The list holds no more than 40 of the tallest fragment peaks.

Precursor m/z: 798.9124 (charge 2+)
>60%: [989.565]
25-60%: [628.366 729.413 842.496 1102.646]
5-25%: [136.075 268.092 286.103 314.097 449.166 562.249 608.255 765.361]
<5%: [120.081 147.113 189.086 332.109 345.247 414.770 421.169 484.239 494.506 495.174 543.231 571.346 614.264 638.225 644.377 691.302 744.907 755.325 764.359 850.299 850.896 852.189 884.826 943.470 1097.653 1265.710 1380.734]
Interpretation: DTS(fo)YLFITGPEVVK - strong
Monoisotopic mass: 1595.8083 Da
Precursor mass error: +1.2 ppm
Explained intensity: 78%
Backbone bonds with an ion: 10 of 13
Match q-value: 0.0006
Organism: Mus musculus
Neutral mass: 1595.810 Da
Order taken from the database: D1-T2, P10-E11
Fragment assignments: [(120.08, "immonium F"), (136.08, "immonium Y"), (147.11, "y1"), (189.09, "a2"), (314.10, "b3-H2O"), (332.11, "b3"), (345.25, "y3"), (495.17, "b4"), (571.35, "y5"), (608.26, "b5"), (628.37, "y6"), (729.41, "y7"), (755.33, "b6"), (842.50, "y8"), (989.57, "y9"), (1102.65, "y10"), (1265.71, "y11"), (1380.73, "y12")]

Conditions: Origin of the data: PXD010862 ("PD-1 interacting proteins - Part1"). Species sampled: Mus musculus. Short-term expanded CD4+ T cells were lysed in n-dodecyl-β-maltoside buffer. Affinity purification was on Strep-Tactin beads with D-biotin elution, then tryptic digestion. Analysis was on an Orbitrap Fusion Lumos using DDA HCD for the spectral library and SWATH-MS for quantification. Sample conditions: material: CD4+ effector T cells; extract: Strep-Tactin affinity purification of PD-1 complexes. The enzyme used for digestion was trypsin. Run on Orbitrap Fusion Lumos. Peaks come from MaxQuant's processed lists, in which most multiply charged fragments are given as 1+.